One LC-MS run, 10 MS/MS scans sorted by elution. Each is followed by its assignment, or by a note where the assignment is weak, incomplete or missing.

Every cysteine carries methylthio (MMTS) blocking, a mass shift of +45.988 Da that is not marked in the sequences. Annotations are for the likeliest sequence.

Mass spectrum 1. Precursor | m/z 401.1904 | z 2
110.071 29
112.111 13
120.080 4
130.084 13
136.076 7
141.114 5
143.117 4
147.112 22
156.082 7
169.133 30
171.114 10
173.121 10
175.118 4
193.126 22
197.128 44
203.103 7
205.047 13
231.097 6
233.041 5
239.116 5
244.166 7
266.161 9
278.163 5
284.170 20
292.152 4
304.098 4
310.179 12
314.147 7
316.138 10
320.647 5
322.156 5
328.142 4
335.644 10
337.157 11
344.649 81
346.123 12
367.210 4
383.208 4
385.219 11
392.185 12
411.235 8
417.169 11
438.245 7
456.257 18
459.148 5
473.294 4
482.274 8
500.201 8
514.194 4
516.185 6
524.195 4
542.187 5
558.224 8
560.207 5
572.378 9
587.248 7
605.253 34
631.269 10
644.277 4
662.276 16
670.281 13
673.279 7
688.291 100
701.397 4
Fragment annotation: none
First choice: unidentified

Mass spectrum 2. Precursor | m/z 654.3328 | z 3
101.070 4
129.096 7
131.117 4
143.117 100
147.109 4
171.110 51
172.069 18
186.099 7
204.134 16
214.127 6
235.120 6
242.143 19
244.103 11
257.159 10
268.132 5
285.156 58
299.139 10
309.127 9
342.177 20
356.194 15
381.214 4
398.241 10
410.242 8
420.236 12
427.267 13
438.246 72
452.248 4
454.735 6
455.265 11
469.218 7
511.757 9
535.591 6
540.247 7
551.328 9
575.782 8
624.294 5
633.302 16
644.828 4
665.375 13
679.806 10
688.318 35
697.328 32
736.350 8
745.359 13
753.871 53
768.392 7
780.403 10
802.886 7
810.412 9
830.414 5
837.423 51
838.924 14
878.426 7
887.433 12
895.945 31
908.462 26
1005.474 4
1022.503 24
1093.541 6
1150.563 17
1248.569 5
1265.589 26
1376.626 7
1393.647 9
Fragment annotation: 101.07 is imm Q; 143.12 is a2+; 204.13 is y2+; 235.12 is internal PH; 257.16 is a3+; 268.13 is b3-NH3+; 285.16 is b3+; 342.18 is b4+; 398.24 is internal NGLL; 420.24 is y4-H2O+; 427.27 is a5+; 438.25 is y4+; 454.74 is y9++; 455.27 is b5+; 511.76 is y10++; 551.33 is y5+; 575.78 is y12++; 624.29 is y13-H2O++; 633.30 is y13++; 665.38 is y6+; 688.32 is y14-H2O++; 697.33 is y14++; 745.36 is y15-NH3++; 753.87 is y15++; 780.40 is y7+; 810.41 is y16++; 830.41 is y17-NH3++; 837.42 is y8+; 838.92 is y17++; 887.43 is y18-NH3++; 895.95 is y18++; 908.46 is y9+; 1005.47 is y10-NH3+; 1022.50 is y10+; 1093.54 is y11+; 1150.56 is y12+; 1248.57 is y13-NH3+; 1265.59 is y13+; 1376.63 is y14-NH3+; 1393.65 is y14+
First choice: AVNGLLQN[+0.9840]GANAGDNLPHGK (99%)
Theoretical neutral mass: 1959.9763 Da; Share of listed intensity explained: 77%; Bond coverage: 16 of 19; Protein: SCP domain-containing protein (HPBE_LOCUS11707, A0A183FU71); Protein positions: 30-49; Protein's organism: Heligmosomoides polygyrus; Residues the ladder does not order: A1-V2, P17-H18, G19-K20

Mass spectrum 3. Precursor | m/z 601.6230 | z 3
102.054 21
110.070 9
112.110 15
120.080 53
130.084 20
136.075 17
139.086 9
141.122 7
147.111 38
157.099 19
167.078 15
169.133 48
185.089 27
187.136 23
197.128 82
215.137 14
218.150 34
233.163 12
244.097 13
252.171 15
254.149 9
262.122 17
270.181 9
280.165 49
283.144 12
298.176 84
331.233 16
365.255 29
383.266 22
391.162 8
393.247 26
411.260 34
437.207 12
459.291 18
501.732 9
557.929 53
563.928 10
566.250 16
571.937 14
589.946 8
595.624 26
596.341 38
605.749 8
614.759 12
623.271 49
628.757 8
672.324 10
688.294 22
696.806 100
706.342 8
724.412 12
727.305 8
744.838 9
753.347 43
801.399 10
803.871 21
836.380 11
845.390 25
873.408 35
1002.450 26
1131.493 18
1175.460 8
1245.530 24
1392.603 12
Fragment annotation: 102.05 is imm E; 110.07 is imm H; 120.08 is imm F; 147.11 is y1+; 169.13 is a2+; 197.13 is b2+; 215.14 is internal TL; 218.15 is y2+; 270.18 is a3+; 280.17 is b3-H2O+; 298.18 is b3+; 331.23 is y3+; 383.27 is a4+; 391.16 is internal FNE; 393.25 is b4-H2O+; 411.26 is b4+; 437.21 is y7++; 459.29 is y4+; 501.73 is y8++; 566.25 is y9++; 595.62 is precursor-H2O+++; 614.76 is y10-NH3++; 623.27 is y10++; 688.29 is y11-NH3++; 696.81 is y11++; 724.41 is y6+; 744.84 is y12-NH3++; 753.35 is y12++; 803.87 is y13++; 873.41 is y7+; 1002.45 is y8+; 1131.49 is y9+; 1245.53 is y10+; 1392.60 is y11+
First choice: [+26.0157]-LGTLFNEECQHQLAK (70%)

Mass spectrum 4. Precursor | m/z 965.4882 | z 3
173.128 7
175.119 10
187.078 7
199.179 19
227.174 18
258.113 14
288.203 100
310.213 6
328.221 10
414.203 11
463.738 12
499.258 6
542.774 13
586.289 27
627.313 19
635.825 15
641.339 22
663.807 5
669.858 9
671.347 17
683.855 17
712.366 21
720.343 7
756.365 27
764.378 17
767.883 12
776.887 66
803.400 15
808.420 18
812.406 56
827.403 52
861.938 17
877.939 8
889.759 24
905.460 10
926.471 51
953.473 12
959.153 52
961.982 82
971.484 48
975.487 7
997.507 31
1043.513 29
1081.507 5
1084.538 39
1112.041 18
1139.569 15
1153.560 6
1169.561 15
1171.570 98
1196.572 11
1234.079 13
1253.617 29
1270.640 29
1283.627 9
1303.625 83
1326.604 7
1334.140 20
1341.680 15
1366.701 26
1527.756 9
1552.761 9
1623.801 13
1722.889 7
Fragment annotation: 175.12 is y1+; 199.18 is a2+; 227.17 is b2+; 288.20 is y2+; 310.21 is b3-H2O+; 328.22 is b3+; 414.20 is y7++; 463.74 is y8++; 499.26 is y9++; 542.77 is y10++; 586.29 is y11++; 627.31 is b12++; 635.83 is y12++; 641.34 is y5+; 671.35 is y13++; 683.86 is b13++; 712.37 is b14++; 756.37 is y6+; 764.38 is y15++; 767.88 is b15-H2O++; 776.89 is b15++; 803.40 is b16-H2O++; 808.42 is b7+; 812.41 is b16++; 827.40 is y7+; 861.94 is b17++; 877.94 is y18++; 889.76 is y26+++; 905.46 is b18++; 926.47 is y8+; 953.47 is b8-H2O+; 959.15 is precursor-H2O+++; 961.98 is y20++; 971.48 is b8+; 975.49 is b20-H2O++; 997.51 is y9+; 1043.51 is y21++; 1084.54 is y10+; 1112.04 is y22++; 1139.57 is b10+; 1153.56 is y11-H2O+; 1169.56 is y23++; 1171.57 is y11+; 1234.08 is y24++; 1253.62 is b12+; 1270.64 is y12+; 1303.63 is b26++; 1334.14 is y26++; 1341.68 is y13+; 1366.70 is b13+; 1552.76 is b15+; 1623.80 is b16+
First choice: ILTVEDHYPAGGIGEAVSSAVADHTDIR picked at isotope +1 (99%)
Theoretical neutral mass: 2892.4254 Da; Share of listed intensity explained: 93%; Bond coverage: 22 of 27; Protein: transketolase (HPBE_LOCUS24200, A0A183GND1); Protein positions: 525-552; Protein's organism: Heligmosomoides polygyrus; Residues the ladder does not order: P9-A10, H24-D26

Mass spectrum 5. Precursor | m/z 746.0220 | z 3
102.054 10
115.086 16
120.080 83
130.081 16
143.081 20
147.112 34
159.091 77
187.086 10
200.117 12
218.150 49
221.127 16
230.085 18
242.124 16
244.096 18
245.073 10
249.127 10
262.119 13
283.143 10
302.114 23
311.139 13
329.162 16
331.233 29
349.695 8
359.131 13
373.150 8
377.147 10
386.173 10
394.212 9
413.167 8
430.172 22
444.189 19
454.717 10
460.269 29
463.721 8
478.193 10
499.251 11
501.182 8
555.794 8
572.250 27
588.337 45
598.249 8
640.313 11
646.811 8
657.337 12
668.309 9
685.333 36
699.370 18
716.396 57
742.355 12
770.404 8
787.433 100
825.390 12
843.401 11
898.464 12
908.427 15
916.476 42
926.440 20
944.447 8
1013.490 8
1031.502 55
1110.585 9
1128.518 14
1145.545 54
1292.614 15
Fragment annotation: 102.05 is imm E; 115.09 is a2+; 120.08 is imm F; 143.08 is b2+; 147.11 is y1+; 159.09 is imm W; 218.15 is y2+; 262.12 is internal FN; 302.11 is internal WD; 329.16 is b3+; 331.23 is y3+; 373.15 is internal AWD; 377.15 is internal FND; 430.17 is internal WDQ; 444.19 is b4+; 478.19 is internal TFND; 499.25 is internal QQQ[+0.9840]L; 572.25 is b5+; 588.34 is y5+; 646.81 is y11++; 657.34 is a6+; 668.31 is b6-NH3+; 685.33 is b6+; 699.37 is y6-NH3+; 716.40 is y6+; 742.36 is b7+; 770.40 is y7-NH3+; 787.43 is y7+; 825.39 is b8-H2O+; 843.40 is b8+; 898.46 is y8-H2O+; 916.48 is y8+; 926.44 is b9-H2O+; 944.45 is b9+; 1013.49 is y9-H2O+; 1031.50 is y9+; 1128.52 is y10-NH3+; 1145.55 is y10+; 1292.61 is y11+
First choice: AAWDQLGTTFNDEAQQQ[+0.9840]LAK (90%); AAWDQLGTTFNDEAQQ[+0.9840]QLAK (10%)
Same sequence; the site is what is uncertain.
Theoretical neutral mass: 2235.0444 Da; Share of listed intensity explained: 77%; Bond coverage: 17 of 19; Residues the ladder does not order: Q16-Q17

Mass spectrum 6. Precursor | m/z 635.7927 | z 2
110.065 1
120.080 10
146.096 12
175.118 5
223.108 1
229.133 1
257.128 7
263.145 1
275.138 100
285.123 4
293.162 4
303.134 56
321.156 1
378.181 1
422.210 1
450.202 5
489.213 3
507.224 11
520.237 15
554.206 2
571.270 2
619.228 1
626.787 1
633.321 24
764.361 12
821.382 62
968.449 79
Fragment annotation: 120.08 is imm F; 175.12 is y1+; 275.14 is a2+; 285.12 is b2-H2O+; 303.13 is b2+; 422.21 is a3+; 450.20 is b3+; 489.21 is b4-H2O+; 507.22 is b4+; 520.24 is y4+; 626.79 is precursor-H2O++; 633.32 is y5+; 764.36 is y6+; 821.38 is y7+; 968.45 is y8+
First choice: [+26.0157]-EFFGMLSEER (75%)

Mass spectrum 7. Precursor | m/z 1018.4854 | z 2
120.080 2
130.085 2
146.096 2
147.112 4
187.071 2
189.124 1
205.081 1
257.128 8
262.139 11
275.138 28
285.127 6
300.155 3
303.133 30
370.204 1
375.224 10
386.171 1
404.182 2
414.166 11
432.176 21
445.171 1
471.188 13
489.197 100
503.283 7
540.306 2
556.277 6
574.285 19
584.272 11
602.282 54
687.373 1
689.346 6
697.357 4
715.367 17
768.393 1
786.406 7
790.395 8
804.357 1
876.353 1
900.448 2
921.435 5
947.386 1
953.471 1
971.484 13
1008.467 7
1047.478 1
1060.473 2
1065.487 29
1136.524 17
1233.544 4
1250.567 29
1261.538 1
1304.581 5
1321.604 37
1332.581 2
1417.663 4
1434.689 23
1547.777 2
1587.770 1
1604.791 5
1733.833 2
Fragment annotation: 120.08 is imm F; 130.09 is y1-NH3+; 147.11 is y1+; 187.07 is internal EG; 262.14 is y2+; 275.14 is a2+; 285.13 is b2-H2O+; 300.16 is internal EGL; 303.13 is b2+; 375.22 is y3+; 404.18 is a3+; 414.17 is b3-H2O+; 432.18 is b3+; 471.19 is b4-H2O+; 489.20 is b4+; 503.28 is y4+; 574.29 is a5+; 584.27 is b5-H2O+; 602.28 is b5+; 687.37 is a6+; 689.35 is y6+; 697.36 is b6-H2O+; 715.37 is b6+; 768.39 is b7-H2O+; 786.41 is b7+; 790.40 is y7+; 900.45 is b8+; 921.44 is y8+; 953.47 is b9-H2O+; 971.48 is b9+; 1008.47 is y9+; 1047.48 is y10-H2O+; 1065.49 is y10+; 1136.52 is y11+; 1233.54 is y12-NH3+; 1250.57 is y12+; 1304.58 is y13-NH3+; 1321.60 is y13+; 1417.66 is y14-NH3+; 1434.69 is y14+; 1547.78 is y15+; 1587.77 is y16-NH3+; 1604.79 is y16+; 1733.83 is y17+
First choice: [+26.0157]-EFEGLLANAGSMTDAQIDK (85%)
Theoretical neutral mass: 2034.9568 Da; Share of listed intensity explained: 95%; Bond coverage: 16 of 18; Protein: DUF148 domain-containing protein (HPBE_LOCUS24191, A0A183GNC2); Protein positions: 36-54; Protein's organism: Heligmosomoides polygyrus; Residues the ladder does not order: E1-F2, D14-A15

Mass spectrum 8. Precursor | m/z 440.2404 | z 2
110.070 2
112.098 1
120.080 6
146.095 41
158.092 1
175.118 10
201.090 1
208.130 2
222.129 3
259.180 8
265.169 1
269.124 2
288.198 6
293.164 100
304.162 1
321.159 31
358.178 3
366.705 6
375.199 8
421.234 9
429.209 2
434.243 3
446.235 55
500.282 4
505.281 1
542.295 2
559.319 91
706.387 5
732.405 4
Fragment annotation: 120.08 is imm F; 146.10 is a1+; 158.09 is y1-NH3+; 175.12 is y1+; 293.16 is a2+; 304.16 is y2+; 321.16 is b2+; 375.20 is y3+; 429.21 is y4-NH3+; 434.24 is b3+; 446.24 is y4+; 505.28 is b4+; 542.30 is y5-NH3+; 559.32 is y5+; 706.39 is y6+
First choice: [+26.0157]-FFIAAER (75%)

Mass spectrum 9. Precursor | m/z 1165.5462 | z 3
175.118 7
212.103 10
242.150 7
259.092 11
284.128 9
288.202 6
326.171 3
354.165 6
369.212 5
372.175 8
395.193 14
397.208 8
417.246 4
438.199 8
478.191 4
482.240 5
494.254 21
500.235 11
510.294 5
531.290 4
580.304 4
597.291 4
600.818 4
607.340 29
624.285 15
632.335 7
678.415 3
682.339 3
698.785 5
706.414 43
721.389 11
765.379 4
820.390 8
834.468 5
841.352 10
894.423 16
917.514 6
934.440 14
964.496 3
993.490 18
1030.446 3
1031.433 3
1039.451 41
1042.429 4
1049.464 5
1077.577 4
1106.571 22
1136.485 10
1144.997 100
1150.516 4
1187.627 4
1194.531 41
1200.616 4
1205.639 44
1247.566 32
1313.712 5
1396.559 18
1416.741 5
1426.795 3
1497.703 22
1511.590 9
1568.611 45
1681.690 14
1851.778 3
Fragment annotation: 175.12 is y1+; 212.10 is internal PN; 242.15 is internal IQ; 259.09 is b2+; 288.20 is y2+; 354.17 is b3-H2O+; 372.18 is b3+; 395.19 is internal PPAE; 397.21 is internal PAEV; 417.25 is y3+; 438.20 is internal PNPE; 500.24 is b4+; 510.29 is internal PAEVI; 531.29 is y4+; 597.29 is b5+; 607.34 is internal PPAEVI; 624.29 is y11++; 632.34 is y5+; 698.79 is y12++; 765.38 is b7+; 820.39 is y7+; 841.35 is y15++; 894.42 is b8+; 934.44 is y8+; 993.49 is b9+; 1030.45 is y19-H2O++; 1039.45 is y19++; 1049.46 is y9+; 1106.57 is b10+; 1136.49 is y21-NH3++; 1145.00 is y21++; 1150.52 is y10+; 1187.63 is b11-H2O+; 1194.53 is y22++; 1205.64 is b11+; 1247.57 is y11+; 1396.56 is y12+; 1416.74 is b13+; 1497.70 is y28++; 1511.59 is y13+; 1568.61 is y14+; 1681.69 is y15+
First choice: EEIQPPAEVIVPNPEGIIGDCPTDNGMTNEIR picked at isotope +1 (99%)
Theoretical neutral mass: 3492.6211 Da; Share of listed intensity explained: 81%; Bond coverage: 24 of 31; Protein: Venom allergen/ancylostoma secreted protein-like 3 isoform 1 (G4XWX0); Protein positions: 230-261; Protein's organism: Heligmosomoides polygyrus; Residues the ladder does not order: P6-A7, P12-N13, P14-I17, G26-M27

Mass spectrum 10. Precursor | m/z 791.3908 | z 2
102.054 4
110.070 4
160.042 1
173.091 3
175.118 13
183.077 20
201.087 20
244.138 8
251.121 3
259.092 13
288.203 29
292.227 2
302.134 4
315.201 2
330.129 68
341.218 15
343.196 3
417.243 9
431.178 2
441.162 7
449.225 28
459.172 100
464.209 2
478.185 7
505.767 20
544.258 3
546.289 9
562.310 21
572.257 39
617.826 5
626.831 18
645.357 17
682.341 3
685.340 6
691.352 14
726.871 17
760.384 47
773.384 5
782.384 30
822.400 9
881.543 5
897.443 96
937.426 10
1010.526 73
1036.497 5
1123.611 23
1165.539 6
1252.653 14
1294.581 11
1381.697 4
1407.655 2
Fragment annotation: none
First choice: unassigned

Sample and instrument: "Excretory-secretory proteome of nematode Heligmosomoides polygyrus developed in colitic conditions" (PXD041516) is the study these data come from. Organism of origin: Heligmosomoides polygyrus bakeri. The sample: material: excretory-secretory products; time: L4 stage (6 days post infection). Digested with trypsin. Instrument for these spectra: LTQ Orbitrap Elite.